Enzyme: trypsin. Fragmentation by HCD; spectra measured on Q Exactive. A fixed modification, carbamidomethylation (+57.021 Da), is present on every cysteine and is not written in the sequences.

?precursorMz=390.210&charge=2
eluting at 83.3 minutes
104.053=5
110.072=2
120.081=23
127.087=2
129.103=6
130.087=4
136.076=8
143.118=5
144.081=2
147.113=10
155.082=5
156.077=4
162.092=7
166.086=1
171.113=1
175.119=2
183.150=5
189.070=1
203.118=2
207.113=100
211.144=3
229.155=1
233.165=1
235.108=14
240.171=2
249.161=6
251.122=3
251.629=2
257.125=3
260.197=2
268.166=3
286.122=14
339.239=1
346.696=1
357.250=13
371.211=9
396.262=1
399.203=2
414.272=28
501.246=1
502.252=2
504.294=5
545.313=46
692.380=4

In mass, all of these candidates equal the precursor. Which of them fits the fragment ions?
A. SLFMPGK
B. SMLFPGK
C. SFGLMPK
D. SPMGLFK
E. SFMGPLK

The answer is SFMGPLK, option E.

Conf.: secure
Labelled peaks:
147.11 y1
260.20 y2
357.25 y3
414.27 y4
545.31 y5
692.38 y6
346.70 y6^2
235.11 b2
129.10 y1-18
130.09 y1-17
339.24 y3-18
396.26 y4-18
207.11 a2
127.09 int(GP-28)
155.08 int(GP)
183.15 int(PL-28)
189.07 int(MG)
211.14 int(PL)
268.17 int(GPL)
286.12 int(MGP)
399.20 int(MGPL)
104.05 imm M
120.08 imm F